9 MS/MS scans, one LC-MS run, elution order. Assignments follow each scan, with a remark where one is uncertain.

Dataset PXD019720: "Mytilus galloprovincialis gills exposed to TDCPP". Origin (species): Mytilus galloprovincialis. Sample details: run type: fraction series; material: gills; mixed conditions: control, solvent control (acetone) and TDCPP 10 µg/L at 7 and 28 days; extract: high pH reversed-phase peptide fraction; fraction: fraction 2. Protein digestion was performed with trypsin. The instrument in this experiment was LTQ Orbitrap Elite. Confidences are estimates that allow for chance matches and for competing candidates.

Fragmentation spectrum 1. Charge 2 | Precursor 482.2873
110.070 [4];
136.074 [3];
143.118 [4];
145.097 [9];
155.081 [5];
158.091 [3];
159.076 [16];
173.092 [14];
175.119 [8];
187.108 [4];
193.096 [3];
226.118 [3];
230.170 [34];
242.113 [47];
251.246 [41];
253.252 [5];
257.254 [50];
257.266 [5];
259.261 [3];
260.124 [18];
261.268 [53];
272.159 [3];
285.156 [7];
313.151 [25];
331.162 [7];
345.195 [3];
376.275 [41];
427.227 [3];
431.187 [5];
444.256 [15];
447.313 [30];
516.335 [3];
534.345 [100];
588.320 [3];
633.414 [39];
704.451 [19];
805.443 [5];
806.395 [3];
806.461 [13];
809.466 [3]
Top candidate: SATAVSAK(+229.16) - 99%
Error: +0.1 ppm
From protein: AAA domain-containing protein (MGAL_10B041690, A0A8B6DIC5)
Species: Mytilus galloprovincialis
Neutral mass: 962.560 Da
Explained peaks:
AT-CO internal: 145.097
AT-H2O internal: 155.081
b(2): 159.076
AT internal: 173.092
VS internal: 187.108
whole tag: 230.170
b(3)-H2O: 242.113
b(3): 260.124
TAV internal: 272.159
b(4)-H2O: 313.151
b(4): 331.162
y(1): 376.275
y(2): 447.313
y(3)-H2O: 516.335
y(3): 534.345
y(4): 633.414
y(5): 704.451

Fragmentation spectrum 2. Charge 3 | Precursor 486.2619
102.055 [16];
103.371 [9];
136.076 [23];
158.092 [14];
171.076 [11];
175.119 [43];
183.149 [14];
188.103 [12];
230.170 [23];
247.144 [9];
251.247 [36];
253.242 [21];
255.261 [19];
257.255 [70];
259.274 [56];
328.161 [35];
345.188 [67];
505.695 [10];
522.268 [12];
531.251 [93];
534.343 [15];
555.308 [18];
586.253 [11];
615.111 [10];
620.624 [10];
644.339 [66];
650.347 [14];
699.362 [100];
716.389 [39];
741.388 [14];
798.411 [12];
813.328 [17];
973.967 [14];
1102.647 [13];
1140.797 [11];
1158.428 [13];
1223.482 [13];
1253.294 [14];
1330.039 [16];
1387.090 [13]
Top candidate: (+229.16)-RGESGPLGEP(+15.99)GR - 75% / something else - 25%
Neutral mass: 1455.764 Da
Explained peaks:
imm(E): 102.055
y(1)-NH3: 158.092
P(+15.99)G internal: 171.076
y(1): 175.119
whole tag: 230.170
y(3)-NH3: 328.161
y(3): 345.188
y(5): 531.251
b(3)-NH3: 555.308
y(6): 644.339
b(5)-NH3: 699.362
b(5): 716.389
y(7): 741.388
y(8): 798.411

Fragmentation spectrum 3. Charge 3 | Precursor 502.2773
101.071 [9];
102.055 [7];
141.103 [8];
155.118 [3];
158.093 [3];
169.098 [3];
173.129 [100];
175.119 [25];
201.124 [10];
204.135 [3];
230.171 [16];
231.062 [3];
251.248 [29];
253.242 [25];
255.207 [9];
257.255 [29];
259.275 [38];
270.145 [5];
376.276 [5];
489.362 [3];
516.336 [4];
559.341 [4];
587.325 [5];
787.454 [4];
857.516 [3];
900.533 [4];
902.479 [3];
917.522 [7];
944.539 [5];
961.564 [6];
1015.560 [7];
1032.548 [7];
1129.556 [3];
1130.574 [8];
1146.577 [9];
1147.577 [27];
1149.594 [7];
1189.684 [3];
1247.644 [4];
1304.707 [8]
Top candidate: TVDDLSNK(+229.16)IDR - 80% / something else - 20%
Neutral mass: 1503.810 Da
Explained peaks:
y(1)-NH3: 158.093
a(2): 173.129
y(1): 175.119
b(2): 201.124
whole tag: 230.171
SNK(+229.16) internal: 559.341
y(6)-NH3: 944.539
y(6): 961.564
y(8): 1189.684
y(9): 1304.707

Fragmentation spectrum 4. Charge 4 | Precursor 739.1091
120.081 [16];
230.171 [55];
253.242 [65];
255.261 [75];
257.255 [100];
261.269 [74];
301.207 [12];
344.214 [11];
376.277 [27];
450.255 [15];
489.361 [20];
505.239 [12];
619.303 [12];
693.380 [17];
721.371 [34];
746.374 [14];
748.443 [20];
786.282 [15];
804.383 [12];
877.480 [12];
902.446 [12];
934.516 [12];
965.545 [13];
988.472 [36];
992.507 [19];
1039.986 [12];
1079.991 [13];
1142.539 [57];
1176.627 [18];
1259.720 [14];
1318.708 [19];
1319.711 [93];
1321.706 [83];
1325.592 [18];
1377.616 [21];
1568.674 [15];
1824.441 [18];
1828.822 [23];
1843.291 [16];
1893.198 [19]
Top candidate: (+229.16)-GYP(+15.99)GTP(+15.99)GPVGQQGSP(+15.99)GPPGP(+15.99)AGEIGSEGR - 20% / (+229.16)-GYP(+15.99)GTP(+15.99)GPVGQQGSP(+15.99)GPP(+15.99)GPAGEIGSEGR - 5% / something else - 75%
The peaks do not settle the modification site.
Neutral mass: 2952.407 Da
Explained peaks (best match):
whole tag: 230.171
b(2): 450.255
y(5): 505.239
a(5): 693.380
b(5): 721.371
y(8): 804.383
y(10): 988.472
y(12): 1142.539
y(28)-NH3²⁺: 1325.592

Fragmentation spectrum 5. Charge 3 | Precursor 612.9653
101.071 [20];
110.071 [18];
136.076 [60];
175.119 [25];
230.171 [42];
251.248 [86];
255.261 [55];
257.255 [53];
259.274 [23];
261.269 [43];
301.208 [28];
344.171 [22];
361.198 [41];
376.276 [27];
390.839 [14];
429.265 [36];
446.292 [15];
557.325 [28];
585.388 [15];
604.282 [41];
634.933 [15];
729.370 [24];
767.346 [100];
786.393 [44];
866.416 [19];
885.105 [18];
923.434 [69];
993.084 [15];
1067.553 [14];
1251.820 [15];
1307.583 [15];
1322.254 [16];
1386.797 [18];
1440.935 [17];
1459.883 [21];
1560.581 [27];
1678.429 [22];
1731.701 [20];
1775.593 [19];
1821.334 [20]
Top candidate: (+229.16)-AQQGN(+0.98)GQGVYNEWR - 90%
Error: -0.7 ppm
From protein: Uncharacterized protein (MGAL_10B057428, A0A8B6DPA5)
Species: Mytilus galloprovincialis
Neutral mass: 1835.874 Da
Explained peaks:
imm(Q): 101.071
imm(Y): 136.076
y(1): 175.119
whole tag: 230.171
b(1): 301.208
y(2)-NH3: 344.171
y(2): 361.198
b(2): 429.265
b(3): 557.325
y(4): 604.282
b(5): 729.370
y(5): 767.346
b(6): 786.393
y(6): 866.416
y(7): 923.434

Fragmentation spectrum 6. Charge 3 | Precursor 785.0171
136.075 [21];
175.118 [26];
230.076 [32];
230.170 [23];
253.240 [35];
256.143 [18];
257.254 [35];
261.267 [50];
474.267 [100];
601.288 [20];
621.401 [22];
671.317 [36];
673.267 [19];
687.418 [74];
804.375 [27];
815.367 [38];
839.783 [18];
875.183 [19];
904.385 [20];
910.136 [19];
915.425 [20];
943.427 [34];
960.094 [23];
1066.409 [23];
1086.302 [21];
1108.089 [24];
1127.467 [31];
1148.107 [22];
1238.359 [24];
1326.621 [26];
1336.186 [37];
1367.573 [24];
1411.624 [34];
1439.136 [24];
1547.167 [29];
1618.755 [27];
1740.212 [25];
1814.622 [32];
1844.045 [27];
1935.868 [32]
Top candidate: (+229.16)-NPDN(+0.98)SGQPWC(+57.02)YTNDPTTR - 60% / (+229.16)-N(+0.98)PDNSGQPWC(+57.02)YTNDPTTR - 25%
The peaks do not settle the modification site.
Neutral mass: 2352.029 Da
Explained peaks (best match):
imm(Y): 136.075
y(1): 175.118
whole tag: 230.170
y(4): 474.267
b(4): 671.317
y(7): 804.375
b(6): 815.367
b(7): 943.427
y(9): 1127.467

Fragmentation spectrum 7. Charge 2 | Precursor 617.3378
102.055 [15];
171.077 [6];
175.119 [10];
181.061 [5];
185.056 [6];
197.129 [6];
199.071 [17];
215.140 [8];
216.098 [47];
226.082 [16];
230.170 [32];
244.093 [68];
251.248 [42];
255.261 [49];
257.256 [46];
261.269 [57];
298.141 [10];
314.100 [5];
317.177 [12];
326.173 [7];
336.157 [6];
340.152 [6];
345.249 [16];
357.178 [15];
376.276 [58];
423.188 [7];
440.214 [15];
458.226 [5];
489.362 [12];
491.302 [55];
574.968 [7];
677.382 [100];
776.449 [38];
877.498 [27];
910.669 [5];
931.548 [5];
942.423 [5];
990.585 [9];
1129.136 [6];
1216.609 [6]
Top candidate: NELTVWDK(+229.16) - 99%
Error: +0.5 ppm
From protein: Glutathione S-transferase (MGAL_10B042875, A0A8B6BDZ8)
Species: Mytilus galloprovincialis
Neutral mass: 1232.661 Da
Explained peaks:
imm(E): 102.055
LT-H2O internal: 197.129
LT internal: 215.140
a(2): 216.098
b(2)-H2O: 226.082
whole tag: 230.170
b(2): 244.093
b(3)-NH3: 340.152
b(3): 357.178
y(1): 376.276
b(4)-H2O: 440.214
b(4): 458.226
y(2): 491.302
y(3): 677.382
y(4): 776.449
y(5): 877.498
y(6): 990.585

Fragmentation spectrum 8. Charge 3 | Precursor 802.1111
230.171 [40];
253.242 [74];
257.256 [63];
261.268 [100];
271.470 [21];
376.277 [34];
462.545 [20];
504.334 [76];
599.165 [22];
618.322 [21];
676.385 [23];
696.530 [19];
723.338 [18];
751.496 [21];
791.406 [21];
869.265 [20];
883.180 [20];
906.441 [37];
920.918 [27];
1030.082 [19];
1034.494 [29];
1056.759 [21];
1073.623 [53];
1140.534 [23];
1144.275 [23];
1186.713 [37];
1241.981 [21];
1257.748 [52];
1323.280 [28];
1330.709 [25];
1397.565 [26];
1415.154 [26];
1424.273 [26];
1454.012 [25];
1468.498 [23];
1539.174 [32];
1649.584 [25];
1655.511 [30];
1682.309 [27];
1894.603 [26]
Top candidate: (+229.16)-K(+229.16)LEEDLAIQDDGN(+0.98)QK(+229.16) - 98%
Error: +0.5 ppm
From protein: Myosin heavy chain (MGAL_10B062845, A0A8B6EPW8)
Species: Mytilus galloprovincialis
Neutral mass: 2403.311 Da
Explained peaks:
whole tag: 230.171
y(1): 376.277
y(2): 504.334
y(4): 676.385
y(5): 791.406
y(6): 906.441
y(7): 1034.494
b(5): 1073.623
b(6): 1186.713
b(7): 1257.748

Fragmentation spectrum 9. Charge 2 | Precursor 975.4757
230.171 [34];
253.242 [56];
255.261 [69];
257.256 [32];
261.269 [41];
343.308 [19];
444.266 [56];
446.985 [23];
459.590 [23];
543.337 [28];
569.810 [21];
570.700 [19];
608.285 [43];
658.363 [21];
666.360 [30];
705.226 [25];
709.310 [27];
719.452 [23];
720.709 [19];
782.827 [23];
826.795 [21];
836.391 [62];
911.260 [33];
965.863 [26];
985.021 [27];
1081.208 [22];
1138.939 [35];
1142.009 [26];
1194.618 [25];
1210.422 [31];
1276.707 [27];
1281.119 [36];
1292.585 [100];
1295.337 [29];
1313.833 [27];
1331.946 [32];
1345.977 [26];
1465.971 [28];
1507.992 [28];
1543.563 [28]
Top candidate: (+229.16)-VDVN(+0.98)GNAVDIDMTNSR - 55% / something else - 45%
Neutral mass: 1948.937 Da
Explained peaks:
whole tag: 230.171
b(2): 444.266
b(3): 543.337
y(5): 608.285
b(4): 658.363
y(7): 836.391
y(12): 1292.585